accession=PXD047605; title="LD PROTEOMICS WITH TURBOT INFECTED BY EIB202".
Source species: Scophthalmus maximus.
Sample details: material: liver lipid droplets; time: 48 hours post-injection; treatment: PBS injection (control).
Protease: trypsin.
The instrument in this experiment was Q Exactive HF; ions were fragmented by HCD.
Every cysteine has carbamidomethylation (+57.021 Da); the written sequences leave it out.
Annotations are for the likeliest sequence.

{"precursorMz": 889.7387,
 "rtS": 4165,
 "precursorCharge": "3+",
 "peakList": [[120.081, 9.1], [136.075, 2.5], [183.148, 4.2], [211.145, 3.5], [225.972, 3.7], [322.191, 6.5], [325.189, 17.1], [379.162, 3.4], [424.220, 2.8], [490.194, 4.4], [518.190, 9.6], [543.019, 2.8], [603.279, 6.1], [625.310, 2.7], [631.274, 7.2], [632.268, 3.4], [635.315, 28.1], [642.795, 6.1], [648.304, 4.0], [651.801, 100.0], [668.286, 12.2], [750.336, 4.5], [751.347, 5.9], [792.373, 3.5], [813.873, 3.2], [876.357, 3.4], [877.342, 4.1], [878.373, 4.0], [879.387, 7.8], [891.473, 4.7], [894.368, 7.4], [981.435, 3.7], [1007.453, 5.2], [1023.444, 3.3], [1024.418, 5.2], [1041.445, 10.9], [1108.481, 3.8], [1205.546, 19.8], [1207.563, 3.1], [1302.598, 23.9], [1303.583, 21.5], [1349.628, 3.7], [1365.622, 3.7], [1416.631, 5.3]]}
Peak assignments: y(2) +FR at 322.191, y(5) +PSE at 635.315, y(6) +D at 750.336, y(7) +E at 879.387, y(8) +Q at 1007.453, y(9) +T at 1108.481, y(10) +P at 1205.546, y(10)²⁺ at 603.279, y(11) +P at 1302.598, y(11)²⁺ at 651.801, y(12) +N at 1416.631, b(6) at 648.304, b(8) +MD at 894.368, b(9) +F at 1041.445, b(12) +PLN at 1365.622, y(11)-H2O²⁺ at 642.795, b(5)-NH3 at 518.190, b(6)-NH3 at 631.274, b(8)-H2O at 876.357, b(8)-NH3 at 877.342, b(9)-H2O at 1023.444, b(9)-NH3 at 1024.418, int(PL-CO) at 183.148, int(PL) at 211.145, int(PLN) at 325.189, int(PPTQ) at 424.220, int(PPTQED) at 668.286, F immonium at 120.081, Y immonium at 136.075
Hits:
#1 QGEGYIMDFPLNPPTQEDPSEFR (high)
Mods: none
Chemical formula: C118H171N29O40S
Calculated monoisotopic mass: 2666.1959 Da
Matched intensity: 82%
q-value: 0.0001
From protein: Phenazine biosynthesis-like domain-containing protein 1 (PBLD, A0A2U9BCN0)
Taxon: Scophthalmus maximus
Precursor neutral mass: 2666.194 Da